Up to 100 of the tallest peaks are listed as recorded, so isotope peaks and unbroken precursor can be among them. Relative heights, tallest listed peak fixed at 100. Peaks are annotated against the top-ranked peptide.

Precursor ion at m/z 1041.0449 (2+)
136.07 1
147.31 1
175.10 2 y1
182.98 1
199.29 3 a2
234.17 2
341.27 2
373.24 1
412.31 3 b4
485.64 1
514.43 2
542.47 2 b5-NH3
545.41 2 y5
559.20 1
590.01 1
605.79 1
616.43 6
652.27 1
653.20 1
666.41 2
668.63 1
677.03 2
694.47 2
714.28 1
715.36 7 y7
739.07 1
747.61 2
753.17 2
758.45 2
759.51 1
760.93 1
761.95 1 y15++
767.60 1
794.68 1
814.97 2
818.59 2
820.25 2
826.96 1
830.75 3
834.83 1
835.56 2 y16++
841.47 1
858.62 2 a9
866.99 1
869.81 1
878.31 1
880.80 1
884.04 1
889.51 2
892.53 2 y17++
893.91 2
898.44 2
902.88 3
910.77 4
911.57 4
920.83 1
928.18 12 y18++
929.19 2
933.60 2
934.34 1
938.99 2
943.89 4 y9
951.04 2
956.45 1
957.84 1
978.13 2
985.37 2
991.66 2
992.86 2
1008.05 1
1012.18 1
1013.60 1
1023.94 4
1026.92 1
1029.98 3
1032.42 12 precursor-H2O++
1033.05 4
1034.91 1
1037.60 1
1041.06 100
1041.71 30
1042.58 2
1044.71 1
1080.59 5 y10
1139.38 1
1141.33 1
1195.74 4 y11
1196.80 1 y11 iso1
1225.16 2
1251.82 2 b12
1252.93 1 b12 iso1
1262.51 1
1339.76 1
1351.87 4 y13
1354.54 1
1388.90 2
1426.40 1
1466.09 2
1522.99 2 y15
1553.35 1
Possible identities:
1. LIANFGNGVDHIDVAGALER (prob. 0.99)
Mods: none
Chemical formula: C91H145N27O29
Calculated monoisotopic mass: 2080.0702 Da
Explained intensity: 21%
Cleavages seen: 12 of 19
Protein: D-glycerate dehydrogenase (BK022_06510, A0A1S1P7U0)
Species: Methylorubrum extorquens

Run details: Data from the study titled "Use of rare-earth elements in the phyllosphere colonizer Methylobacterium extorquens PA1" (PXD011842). Origin (species): Methylorubrum extorquens PA1. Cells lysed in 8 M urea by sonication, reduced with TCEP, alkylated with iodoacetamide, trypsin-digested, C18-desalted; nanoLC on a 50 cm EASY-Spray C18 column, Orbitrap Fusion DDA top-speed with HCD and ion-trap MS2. Conditions of this sample: strain: PA1; material: bacterial cells. The proteins were cleaved with trypsin. Acquisition: HCD on Orbitrap Fusion. Fragment m/z values are accurate only to about 0.5.